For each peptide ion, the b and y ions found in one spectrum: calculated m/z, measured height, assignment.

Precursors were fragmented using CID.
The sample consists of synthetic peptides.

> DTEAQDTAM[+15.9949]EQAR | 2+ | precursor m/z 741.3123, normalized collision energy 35
217.08;2.0 b2
246.16;9.0 y2
346.12;11.0 b3
374.21;14.0 y3
417.16;22.0 b4
503.26;33.0 y4
533.24;7.0 y9 2+
545.22;20.0 b5
568.75;21.0 y10 2+
633.27;28.0 y11 2+
650.29;39.0 y5
660.25;18.0 b6
683.80;5.0 y12 2+
721.33;43.0 y6
761.29;16.0 b7
822.38;49.0 y7
832.33;16.0 b8
937.40;100.0 y8
979.37;18.0 b9
1065.46;55.0 y9
1108.41;10.0 b10
1136.50;27.0 y10
1236.47;14.0 b11
1265.54;2.0 y11
1307.51;13.0 b12

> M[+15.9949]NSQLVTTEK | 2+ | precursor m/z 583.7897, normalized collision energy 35
262.09;23.3 b2
276.16;4.1 y2
349.12;11.0 b3
377.20;19.2 y3
409.73;2.7 y7 2+
453.25;4.1 y8 2+
477.18;12.3 b4
478.25;100.0 y4
510.27;2.7 y9 2+
577.32;39.7 y5
590.26;2.7 b5
689.33;20.5 b6
690.40;53.4 y6
790.38;6.8 b7
818.46;42.5 y7
891.42;4.1 b8
905.49;38.4 y8
1019.54;6.8 y9
1020.47;9.6 b9

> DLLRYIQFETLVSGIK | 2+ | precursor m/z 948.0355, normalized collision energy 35
317.22;4.0 y3
404.25;18.0 y4
498.30;6.0 b4
503.32;8.0 y5
525.29;2.0 b8 2+
561.31;1.0 y10 2+
589.81;3.0 b9 2+
616.40;6.0 y6
617.86;3.0 y11 2+
640.34;13.0 b10 2+
661.37;5.0 b5
696.88;3.0 b11 2+
699.39;1.0 y12 2+
717.45;16.0 y7
746.41;6.0 b12 2+
774.45;15.0 b6
777.44;3.0 y13 2+
789.93;1.0 b13 2+
818.44;1.0 b14 2+
833.98;5.0 y14 2+
846.49;7.0 y8
874.98;2.0 b15 2+
890.52;100.0 y15 2+
902.51;24.0 b7
993.56;10.0 y9
1049.58;12.0 b8
1121.62;8.0 y10
1178.62;22.0 b9
1234.70;5.0 y11
1279.67;14.0 b10
1392.75;18.0 b11
1397.77;8.0 y12
1491.82;32.0 b12
1578.85;10.0 b13
1635.87;15.0 b14
1748.96;14.0 b15

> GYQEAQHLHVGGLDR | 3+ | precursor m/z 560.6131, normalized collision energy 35
175.12;6.8 y1
221.09;13.6 b2
308.67;1.7 y6 2+
349.15;8.5 b3
377.20;15.3 y7 2+
403.23;3.4 y3
433.75;15.3 y8 2+
460.25;8.5 y4
478.19;6.8 b4
502.28;39.0 y9 2+
517.27;59.3 y5
532.75;57.6 b9 2+
549.23;35.6 b5
582.28;30.5 b10 2+
601.82;79.6 y11 2+
610.79;6.8 b11 2+
616.34;39.0 y6
666.34;100.0 y12 2+
677.29;3.4 b6
695.85;1.7 b13 2+
730.37;79.6 y13 2+
753.40;42.4 y7
814.35;5.1 b7
866.48;6.8 y8
927.43;6.8 b8

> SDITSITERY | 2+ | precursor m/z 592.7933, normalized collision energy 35
182.08;15.0 y1
203.07;3.0 b2
316.15;12.0 b3
338.18;10.0 y2
341.18;1.0 y5 2+
384.70;2.0 y6 2+
417.20;24.0 b4
435.22;1.0 y7 2+
467.22;22.0 y3
491.76;18.0 y8 2+
502.26;100.0 b9 2+
504.23;9.0 b5
549.28;3.0 y9 2+
568.27;79.0 y4
617.31;15.0 b6
681.36;29.0 y5
718.36;9.0 b7
768.39;51.0 y6
847.40;3.0 b8
869.44;49.0 y7
982.52;7.0 y8
1003.51;50.0 b9

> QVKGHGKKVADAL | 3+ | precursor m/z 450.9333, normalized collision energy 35
132.10;5.3 y1
203.14;6.6 y2
228.13;3.9 b2
275.66;6.6 b5 2+
368.22;9.2 b7 2+
372.73;5.3 y7 2+
389.20;1.3 y4
401.25;29.0 y8 2+
413.25;15.8 b4
432.26;15.8 b8 2+
469.77;1.3 y9 2+
481.80;5.3 b9 2+
488.27;2.6 y5
498.29;11.8 y10 2+
517.32;27.6 b10 2+
550.31;7.9 b5
562.33;23.7 y11 2+
574.83;31.6 b11 2+
607.33;2.6 b6
610.35;100.0 b12 2+
611.87;55.3 y12 2+
616.37;5.3 y6
735.43;2.6 b7
744.46;1.3 y7
801.48;2.6 y8

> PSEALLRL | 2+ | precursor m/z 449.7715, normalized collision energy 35
185.09;29.0 b2
288.20;22.0 y2
314.13;17.0 b3
384.22;100.0 b7 2+
385.17;25.0 b4
401.29;45.0 y3
498.26;16.0 b5
514.37;44.0 y4
585.41;58.0 y5
611.34;6.0 b6
714.45;85.0 y6
767.44;3.0 b7
801.48;56.0 y7

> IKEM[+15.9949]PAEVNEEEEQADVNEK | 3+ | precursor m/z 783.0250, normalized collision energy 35
242.19;1.0 b2
259.64;3.0 b4 2+
276.16;5.0 y2
338.17;1.0 y6 2+
343.68;3.0 b6 2+
371.23;2.0 b3
390.20;46.0 y3
402.20;3.0 y7 2+
408.20;2.0 b7 2+
457.74;3.0 b8 2+
466.72;3.0 y8 2+
489.27;26.0 y4
514.76;5.0 b9 2+
518.26;21.0 b4
531.24;3.0 y9 2+
579.28;18.0 b10 2+
595.76;4.0 y10 2+
604.29;81.0 y5
615.32;2.0 b5
643.80;30.0 b11 2+
660.28;4.0 y11 2+
675.33;100.0 y6
686.35;16.0 b6
708.32;28.0 b12 2+
717.30;16.0 y12 2+
766.84;15.0 y13 2+
772.84;35.0 b13 2+
803.39;47.0 y7
815.40;30.0 b7
831.36;7.0 y14 2+
836.87;57.0 b14 2+
872.39;53.0 b15 2+
914.47;41.0 b8
915.41;71.0 y16 2+
929.90;49.0 b16 2+
932.43;56.0 y8
979.44;56.0 b17 2+
988.92;2.0 y17 2+
1028.51;19.0 b9
1036.46;20.0 b18 2+
1053.44;5.0 y18 2+
1061.47;43.0 y9
1100.98;26.0 b19 2+
1117.49;1.0 y19 2+
1157.55;14.0 b10
1190.52;16.0 y10
1286.59;11.0 b11
1319.56;4.0 y11
1415.64;7.0 b12
1433.60;4.0 y12
1544.68;5.0 b13